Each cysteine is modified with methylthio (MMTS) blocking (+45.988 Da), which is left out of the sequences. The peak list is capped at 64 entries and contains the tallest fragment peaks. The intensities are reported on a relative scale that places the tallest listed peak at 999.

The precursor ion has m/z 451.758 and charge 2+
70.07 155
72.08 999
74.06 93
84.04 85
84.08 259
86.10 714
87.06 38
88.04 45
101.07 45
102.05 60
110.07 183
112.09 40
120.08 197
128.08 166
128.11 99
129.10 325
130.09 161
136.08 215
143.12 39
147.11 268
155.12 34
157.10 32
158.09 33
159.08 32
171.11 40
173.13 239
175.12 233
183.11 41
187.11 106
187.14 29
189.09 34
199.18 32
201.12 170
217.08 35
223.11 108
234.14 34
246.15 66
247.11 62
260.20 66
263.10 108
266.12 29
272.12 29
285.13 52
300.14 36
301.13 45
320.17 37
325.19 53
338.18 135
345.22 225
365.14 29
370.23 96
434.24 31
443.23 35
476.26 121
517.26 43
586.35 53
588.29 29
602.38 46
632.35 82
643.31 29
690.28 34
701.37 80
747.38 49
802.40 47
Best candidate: no reliable match
Measured neutral mass: 901.501 Da

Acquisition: Taxon: Saccharomyces cerevisiae. Sample details: material: whole cell lysate, affinity pulldown eluate; medium: YPD; time: mid-exponential phase. Digestion of the proteins employed trypsin. For these measurements the instrument was Q Exactive.